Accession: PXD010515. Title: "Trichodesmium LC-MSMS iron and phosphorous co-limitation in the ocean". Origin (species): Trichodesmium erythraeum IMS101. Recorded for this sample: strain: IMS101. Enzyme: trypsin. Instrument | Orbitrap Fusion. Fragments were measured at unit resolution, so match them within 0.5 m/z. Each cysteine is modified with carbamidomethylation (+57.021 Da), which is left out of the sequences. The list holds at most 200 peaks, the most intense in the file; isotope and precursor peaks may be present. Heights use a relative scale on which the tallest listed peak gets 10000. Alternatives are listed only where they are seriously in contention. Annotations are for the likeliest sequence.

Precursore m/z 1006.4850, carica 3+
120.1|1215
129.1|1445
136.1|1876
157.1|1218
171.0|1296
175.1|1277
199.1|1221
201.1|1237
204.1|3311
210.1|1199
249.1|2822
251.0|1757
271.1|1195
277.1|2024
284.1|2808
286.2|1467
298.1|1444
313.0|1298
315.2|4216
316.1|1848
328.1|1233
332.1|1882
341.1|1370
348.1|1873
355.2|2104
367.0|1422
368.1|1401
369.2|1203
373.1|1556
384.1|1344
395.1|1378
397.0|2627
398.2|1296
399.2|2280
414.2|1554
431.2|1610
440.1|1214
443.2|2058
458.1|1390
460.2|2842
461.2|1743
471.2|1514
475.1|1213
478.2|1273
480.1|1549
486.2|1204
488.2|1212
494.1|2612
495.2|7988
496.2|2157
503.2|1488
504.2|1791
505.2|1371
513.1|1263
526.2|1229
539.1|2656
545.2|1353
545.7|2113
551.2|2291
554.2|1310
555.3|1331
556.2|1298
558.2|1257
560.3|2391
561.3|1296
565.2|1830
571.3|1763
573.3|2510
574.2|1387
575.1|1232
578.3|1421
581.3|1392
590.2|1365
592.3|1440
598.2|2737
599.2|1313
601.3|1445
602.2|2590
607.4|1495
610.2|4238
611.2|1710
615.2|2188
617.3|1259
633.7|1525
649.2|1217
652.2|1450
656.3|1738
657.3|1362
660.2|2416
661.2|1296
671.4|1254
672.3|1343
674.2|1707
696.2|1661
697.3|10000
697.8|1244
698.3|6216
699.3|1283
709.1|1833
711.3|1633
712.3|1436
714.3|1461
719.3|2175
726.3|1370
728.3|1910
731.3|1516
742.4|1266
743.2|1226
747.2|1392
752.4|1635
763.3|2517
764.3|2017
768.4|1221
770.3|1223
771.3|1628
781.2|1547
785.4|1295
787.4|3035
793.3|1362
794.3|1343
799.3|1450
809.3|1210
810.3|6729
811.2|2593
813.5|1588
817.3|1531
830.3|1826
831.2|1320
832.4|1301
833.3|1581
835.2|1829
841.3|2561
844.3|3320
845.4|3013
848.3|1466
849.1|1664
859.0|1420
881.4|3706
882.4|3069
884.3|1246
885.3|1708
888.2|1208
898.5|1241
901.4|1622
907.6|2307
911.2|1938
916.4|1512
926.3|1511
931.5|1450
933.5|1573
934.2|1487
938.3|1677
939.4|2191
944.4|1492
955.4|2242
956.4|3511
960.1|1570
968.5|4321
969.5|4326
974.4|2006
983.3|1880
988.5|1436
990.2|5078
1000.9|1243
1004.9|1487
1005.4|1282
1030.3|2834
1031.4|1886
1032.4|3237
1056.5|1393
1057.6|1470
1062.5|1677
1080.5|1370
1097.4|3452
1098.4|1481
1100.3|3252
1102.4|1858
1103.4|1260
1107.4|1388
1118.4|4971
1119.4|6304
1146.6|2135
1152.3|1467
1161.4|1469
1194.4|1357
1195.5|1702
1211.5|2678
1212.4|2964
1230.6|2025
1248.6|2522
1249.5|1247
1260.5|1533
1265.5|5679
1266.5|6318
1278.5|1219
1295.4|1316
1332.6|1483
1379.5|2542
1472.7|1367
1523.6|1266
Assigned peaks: 120.1 is imm(F), 129.1 is y1-H2O+, 136.1 is imm(Y), 171.0 is b2+, 204.1 is y2+, 284.1 is b3+, 332.1 is y3+, 355.2 is b4+, 495.2 is y4+, 496.2 is y4+ isotope, 592.3 is y5-H2O+, 598.2 is b7+, 599.2 is b7+ isotope, 610.2 is y5+, 611.2 is y5+ isotope, 697.3 is y6+, 793.3 is y7-NH3+, 810.3 is y7+, 811.2 is y7+ isotope, 841.3 is b9+, 844.3 is b17-H2O++, 881.4 is y8+, 955.4 is b11+, 968.5 is y9+, 1032.4 is y18++, 1097.4 is y10+, 1098.4 is y10+ isotope, 1118.4 is b12+, 1211.5 is y11+, 1265.5 is b13+
What it could be:
1) LGIAGGEENGGYFIVDLTNESALSDYQGK 0.99
Modified residues: none | Precursor error: +1.0 ppm | Source protein: Twin-arginine translocation pathway signal (Tery_3845, Q10XY7) | Location: 462-490 | Species: Trichodesmium erythraeum | Precursor neutral mass: 3016.433 Da | Order not shown by the fragments: L1-G2, G5-E7, E8-N9, I14-T18, G28-K29